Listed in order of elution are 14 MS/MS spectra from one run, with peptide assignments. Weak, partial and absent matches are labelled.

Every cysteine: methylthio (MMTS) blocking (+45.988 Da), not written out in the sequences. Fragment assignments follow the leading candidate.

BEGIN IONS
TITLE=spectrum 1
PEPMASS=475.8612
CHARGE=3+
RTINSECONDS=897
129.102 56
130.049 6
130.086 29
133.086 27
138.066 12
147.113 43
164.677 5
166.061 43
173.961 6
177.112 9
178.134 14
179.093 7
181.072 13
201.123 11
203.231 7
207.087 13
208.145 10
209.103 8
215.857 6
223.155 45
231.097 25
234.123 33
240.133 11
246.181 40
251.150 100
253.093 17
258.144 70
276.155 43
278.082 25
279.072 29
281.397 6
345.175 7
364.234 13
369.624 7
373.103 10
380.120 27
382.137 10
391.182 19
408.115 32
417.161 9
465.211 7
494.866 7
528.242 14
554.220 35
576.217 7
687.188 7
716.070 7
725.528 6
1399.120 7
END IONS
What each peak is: no assignments
Interpretation: unidentified

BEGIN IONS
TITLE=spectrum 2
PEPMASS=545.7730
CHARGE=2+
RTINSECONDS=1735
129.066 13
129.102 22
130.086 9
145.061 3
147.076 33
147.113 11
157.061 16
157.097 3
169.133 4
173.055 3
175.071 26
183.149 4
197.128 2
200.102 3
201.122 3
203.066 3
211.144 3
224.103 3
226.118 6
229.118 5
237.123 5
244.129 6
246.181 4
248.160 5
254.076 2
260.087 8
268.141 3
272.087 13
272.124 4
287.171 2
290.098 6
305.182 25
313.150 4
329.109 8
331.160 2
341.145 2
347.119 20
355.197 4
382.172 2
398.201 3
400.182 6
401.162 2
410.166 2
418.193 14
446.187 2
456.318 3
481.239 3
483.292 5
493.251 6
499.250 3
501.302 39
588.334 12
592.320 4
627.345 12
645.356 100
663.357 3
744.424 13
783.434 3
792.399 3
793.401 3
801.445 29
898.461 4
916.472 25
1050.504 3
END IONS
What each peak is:
147.113	y1
246.181	y2
588.334	y5
175.071	b2
290.098	b3
347.119	b4
129.102	y1-H2O
130.086	y1-NH3
493.251	y9-H2O^2+
157.061	b2-H2O
272.087	b3-H2O
329.109	b4-H2O
147.076	a2
260.087	int SDG
Interpretation: SSDGRQDVVK
Posterior probability: 60%
Runners-up: none

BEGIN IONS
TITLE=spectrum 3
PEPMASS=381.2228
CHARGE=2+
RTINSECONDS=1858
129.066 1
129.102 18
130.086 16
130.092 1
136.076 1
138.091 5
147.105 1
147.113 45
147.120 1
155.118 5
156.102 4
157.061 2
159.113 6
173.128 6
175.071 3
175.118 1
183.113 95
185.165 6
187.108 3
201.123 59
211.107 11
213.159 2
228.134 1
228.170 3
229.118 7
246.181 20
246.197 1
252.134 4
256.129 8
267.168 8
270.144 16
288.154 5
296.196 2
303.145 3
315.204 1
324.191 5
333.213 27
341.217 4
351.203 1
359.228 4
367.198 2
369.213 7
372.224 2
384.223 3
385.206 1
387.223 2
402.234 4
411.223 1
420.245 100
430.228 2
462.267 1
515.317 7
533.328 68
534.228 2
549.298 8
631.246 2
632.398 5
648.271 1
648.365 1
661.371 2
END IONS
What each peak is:
147.113	y1
246.181	y2
333.213	y3
420.245	y4
533.328	y5
267.168	y5^2+
632.398	y6
229.118	b2
129.102	y1-H2O
130.086	y1-NH3
228.170	y2-H2O
315.204	y3-H2O
402.234	y4-H2O
515.317	y5-H2O
211.107	b2-H2O
324.191	b3-H2O
411.223	b4-H2O
201.123	a2
157.061	int SS-H2O
159.113	int SV-CO
175.071	int SS
185.165	int VL-CO
187.108	int SV
213.159	int VL
270.144	int LSS-H2O
288.154	int LSS
387.223	int VLSS
Interpretation: EVLSSVK
Posterior probability: 98%
Runners-up: none
Modified residues: none
Intensity explained: 71%

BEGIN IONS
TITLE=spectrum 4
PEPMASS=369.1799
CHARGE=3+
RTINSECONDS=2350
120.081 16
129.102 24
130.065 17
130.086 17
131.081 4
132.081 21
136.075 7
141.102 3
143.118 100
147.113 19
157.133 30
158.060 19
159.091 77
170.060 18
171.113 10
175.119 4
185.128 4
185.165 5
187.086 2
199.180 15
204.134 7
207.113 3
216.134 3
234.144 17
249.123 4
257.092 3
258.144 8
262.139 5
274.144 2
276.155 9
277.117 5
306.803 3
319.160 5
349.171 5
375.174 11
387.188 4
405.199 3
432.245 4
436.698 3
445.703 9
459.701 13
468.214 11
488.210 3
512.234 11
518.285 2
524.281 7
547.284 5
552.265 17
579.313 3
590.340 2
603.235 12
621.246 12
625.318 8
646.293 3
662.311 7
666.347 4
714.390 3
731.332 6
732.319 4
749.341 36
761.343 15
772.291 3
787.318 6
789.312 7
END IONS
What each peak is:
147.113	y1
262.139	y2
547.284	y4
274.144	y4^2+
662.311	y5
749.341	y6
375.174	y6^2+
468.214	y7^2+
171.113	b2
129.102	y1-H2O
130.086	y1-NH3
187.086	y3-H2O^2+
731.332	y6-H2O
732.319	y6-NH3
459.701	y7-NH3^2+
349.171	b6-H2O^2+
143.118	a2
488.210	int SDRE
159.091	Imm-W
Interpretation: GLWSDREDK
Posterior probability: 95%
Runners-up: none
Modified residues: none
Intensity explained: 49%

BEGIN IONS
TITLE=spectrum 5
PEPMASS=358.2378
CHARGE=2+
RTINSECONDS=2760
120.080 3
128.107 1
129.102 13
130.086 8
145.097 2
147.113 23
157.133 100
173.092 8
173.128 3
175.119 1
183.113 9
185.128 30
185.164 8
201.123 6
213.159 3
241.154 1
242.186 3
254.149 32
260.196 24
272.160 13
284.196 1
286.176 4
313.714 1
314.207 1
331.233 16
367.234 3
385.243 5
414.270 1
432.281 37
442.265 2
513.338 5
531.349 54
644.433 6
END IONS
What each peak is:
147.113	y1
260.196	y2
331.233	y3
432.281	y4
531.349	y5
644.433	y6
185.128	b2
284.196	b3
385.243	b4
129.102	y1-H2O
130.086	y1-NH3
242.186	y2-H2O
314.207	y3-NH3
414.270	y4-H2O
513.338	y5-H2O
313.714	y6-H2O^2+
367.234	b4-H2O
157.133	a2
145.097	int TA-CO
173.092	int TA
173.128	int VT-CO
183.113	int VT-H2O
185.164	int LV-CO
201.123	int VT
213.159	int LV
254.149	int VTA-H2O
272.160	int VTA
286.176	int TAL
Interpretation: ALVTALK
Posterior probability: 99%
Runners-up: none
Modified residues: none
Intensity explained: 98%

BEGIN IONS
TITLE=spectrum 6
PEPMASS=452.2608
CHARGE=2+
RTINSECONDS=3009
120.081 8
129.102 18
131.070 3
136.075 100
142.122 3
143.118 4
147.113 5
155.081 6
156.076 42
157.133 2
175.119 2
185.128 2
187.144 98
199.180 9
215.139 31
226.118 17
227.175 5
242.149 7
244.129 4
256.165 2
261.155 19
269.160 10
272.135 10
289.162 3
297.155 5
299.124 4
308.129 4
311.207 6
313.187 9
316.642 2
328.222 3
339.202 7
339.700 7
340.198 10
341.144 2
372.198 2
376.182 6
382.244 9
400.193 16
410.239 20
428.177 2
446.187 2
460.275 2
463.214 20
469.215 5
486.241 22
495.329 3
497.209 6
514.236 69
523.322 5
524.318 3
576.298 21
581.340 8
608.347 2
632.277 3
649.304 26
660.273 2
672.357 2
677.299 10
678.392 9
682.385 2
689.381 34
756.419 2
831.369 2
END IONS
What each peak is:
147.113	y1
261.155	y2
376.182	y3
463.214	y4
576.298	y5
689.381	y6
215.139	b2
328.222	b3
129.102	y1-H2O
244.129	y2-NH3
446.187	y4-NH3
672.357	y6-NH3
187.144	a2
Interpretation: TLLLSDNK
Posterior probability: 95%
Runners-up: none
Modified residues: none
Intensity explained: 34%

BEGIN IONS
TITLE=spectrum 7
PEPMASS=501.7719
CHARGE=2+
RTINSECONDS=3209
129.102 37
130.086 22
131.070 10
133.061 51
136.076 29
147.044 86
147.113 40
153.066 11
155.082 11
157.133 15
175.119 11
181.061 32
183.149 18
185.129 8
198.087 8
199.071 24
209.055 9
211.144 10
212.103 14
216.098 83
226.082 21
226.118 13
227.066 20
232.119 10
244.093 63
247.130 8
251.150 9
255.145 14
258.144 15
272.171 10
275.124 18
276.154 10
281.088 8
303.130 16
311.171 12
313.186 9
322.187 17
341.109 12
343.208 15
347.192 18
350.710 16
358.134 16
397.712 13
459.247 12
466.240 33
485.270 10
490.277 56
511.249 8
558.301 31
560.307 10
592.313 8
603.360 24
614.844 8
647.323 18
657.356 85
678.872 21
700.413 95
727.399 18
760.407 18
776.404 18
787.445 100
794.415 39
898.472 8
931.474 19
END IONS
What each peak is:
175.119	y1
272.171	y2
343.208	y3
490.277	y4
603.360	y5
700.413	y6
350.710	y6^2+
787.445	y7
216.098	b2
303.130	b3
255.145	y2-NH3
898.472	y8-NH3
198.087	b2-H2O
199.071	b2-NH3
Interpretation: SQSPIFAPR
Posterior probability: 99%
Runners-up: none
Modified residues: none
Intensity explained: 31%

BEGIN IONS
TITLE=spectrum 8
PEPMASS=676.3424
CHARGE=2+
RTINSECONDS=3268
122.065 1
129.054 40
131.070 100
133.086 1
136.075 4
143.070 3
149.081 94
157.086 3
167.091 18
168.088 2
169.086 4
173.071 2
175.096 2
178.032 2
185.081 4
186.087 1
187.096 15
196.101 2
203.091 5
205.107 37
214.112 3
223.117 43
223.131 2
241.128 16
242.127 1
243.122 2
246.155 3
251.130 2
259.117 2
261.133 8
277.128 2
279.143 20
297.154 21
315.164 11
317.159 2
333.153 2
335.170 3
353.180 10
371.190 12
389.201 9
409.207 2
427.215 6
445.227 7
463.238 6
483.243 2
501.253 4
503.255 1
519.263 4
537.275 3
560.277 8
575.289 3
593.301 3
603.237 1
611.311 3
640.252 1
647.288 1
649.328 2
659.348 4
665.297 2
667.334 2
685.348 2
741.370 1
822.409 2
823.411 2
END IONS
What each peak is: no assignments
Interpretation: not identified

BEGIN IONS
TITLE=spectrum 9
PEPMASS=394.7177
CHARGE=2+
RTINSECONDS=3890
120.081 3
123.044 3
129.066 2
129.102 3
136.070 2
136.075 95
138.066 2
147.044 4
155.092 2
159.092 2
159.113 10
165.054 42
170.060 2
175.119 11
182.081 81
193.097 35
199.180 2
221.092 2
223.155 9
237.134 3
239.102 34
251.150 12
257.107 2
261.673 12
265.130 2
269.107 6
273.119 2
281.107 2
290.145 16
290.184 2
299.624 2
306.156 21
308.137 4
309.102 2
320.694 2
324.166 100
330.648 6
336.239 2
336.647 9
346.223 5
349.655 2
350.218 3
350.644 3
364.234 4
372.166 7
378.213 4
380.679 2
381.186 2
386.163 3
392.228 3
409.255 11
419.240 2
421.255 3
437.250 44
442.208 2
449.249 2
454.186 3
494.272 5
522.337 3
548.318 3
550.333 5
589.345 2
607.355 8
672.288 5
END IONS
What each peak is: no assignments
Interpretation: not identified

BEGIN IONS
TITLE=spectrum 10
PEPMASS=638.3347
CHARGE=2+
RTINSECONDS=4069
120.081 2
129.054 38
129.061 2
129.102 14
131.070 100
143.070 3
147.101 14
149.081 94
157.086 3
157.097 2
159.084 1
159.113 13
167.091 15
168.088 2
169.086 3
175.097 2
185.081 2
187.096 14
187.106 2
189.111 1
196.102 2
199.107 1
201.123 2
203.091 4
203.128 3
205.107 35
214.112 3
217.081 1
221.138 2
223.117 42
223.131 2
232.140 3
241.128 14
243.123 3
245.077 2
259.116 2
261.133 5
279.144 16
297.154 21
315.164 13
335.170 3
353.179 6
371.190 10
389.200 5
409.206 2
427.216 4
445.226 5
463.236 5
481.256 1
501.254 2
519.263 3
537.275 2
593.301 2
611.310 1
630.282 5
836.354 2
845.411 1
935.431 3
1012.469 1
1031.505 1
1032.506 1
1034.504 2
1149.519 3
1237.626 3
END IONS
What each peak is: no assignments
Interpretation: no confident match

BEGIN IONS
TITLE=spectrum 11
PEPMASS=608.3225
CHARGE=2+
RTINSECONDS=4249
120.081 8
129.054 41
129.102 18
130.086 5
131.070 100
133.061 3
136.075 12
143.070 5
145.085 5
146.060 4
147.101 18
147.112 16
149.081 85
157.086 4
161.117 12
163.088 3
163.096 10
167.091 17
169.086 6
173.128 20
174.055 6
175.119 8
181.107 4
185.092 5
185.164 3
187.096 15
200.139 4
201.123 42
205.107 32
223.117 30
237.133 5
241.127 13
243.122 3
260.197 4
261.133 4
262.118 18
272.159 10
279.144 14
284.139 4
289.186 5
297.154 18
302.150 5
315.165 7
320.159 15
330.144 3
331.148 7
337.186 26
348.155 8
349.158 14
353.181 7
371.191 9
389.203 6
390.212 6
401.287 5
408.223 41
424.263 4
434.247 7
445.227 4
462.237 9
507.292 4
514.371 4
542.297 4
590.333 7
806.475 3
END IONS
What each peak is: no assignments
Interpretation: no peptide assigned

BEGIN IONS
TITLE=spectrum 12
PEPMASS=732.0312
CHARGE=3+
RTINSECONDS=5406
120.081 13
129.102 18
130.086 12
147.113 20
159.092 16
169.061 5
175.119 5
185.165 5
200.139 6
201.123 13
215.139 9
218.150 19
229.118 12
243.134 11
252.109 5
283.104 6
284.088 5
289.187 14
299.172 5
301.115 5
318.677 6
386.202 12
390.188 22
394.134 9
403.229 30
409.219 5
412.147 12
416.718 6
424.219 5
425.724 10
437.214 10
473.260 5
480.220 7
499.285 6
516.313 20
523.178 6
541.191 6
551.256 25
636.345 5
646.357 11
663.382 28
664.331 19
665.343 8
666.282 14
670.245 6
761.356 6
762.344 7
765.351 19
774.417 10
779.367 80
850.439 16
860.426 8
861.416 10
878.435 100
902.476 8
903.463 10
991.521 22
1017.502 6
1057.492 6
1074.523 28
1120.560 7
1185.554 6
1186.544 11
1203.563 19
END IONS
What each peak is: no assignments
Interpretation: unknown

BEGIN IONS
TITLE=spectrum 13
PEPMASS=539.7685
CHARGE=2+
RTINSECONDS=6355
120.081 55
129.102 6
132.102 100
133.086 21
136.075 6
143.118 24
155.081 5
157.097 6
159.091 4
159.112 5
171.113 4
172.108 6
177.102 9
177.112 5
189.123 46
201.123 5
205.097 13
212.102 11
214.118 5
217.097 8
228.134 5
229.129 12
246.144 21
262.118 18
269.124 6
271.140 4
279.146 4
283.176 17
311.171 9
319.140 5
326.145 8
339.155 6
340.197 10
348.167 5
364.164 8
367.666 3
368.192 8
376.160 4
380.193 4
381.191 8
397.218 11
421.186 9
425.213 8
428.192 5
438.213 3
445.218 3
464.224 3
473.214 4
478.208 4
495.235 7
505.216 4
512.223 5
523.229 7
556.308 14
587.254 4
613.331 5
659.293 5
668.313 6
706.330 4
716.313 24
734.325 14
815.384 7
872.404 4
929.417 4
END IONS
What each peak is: no assignments
Interpretation: no confident match

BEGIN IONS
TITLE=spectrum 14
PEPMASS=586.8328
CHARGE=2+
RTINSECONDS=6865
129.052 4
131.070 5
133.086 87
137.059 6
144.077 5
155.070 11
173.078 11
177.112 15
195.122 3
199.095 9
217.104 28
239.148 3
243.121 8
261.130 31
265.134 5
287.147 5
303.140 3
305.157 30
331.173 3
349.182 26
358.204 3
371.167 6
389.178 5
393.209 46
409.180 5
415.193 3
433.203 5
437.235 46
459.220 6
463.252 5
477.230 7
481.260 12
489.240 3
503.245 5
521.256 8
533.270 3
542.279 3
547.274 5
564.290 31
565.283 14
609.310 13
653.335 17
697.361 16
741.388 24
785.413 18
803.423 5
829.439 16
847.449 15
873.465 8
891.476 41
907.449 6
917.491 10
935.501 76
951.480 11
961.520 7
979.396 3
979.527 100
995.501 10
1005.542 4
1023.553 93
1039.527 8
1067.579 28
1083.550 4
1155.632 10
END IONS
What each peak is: no assignments
Interpretation: unassigned

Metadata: Material from Marchantia polymorpha was analysed. Protease used: trypsin. Which instrument and fragmentation? Orbitrap Exploris 480 and HCD.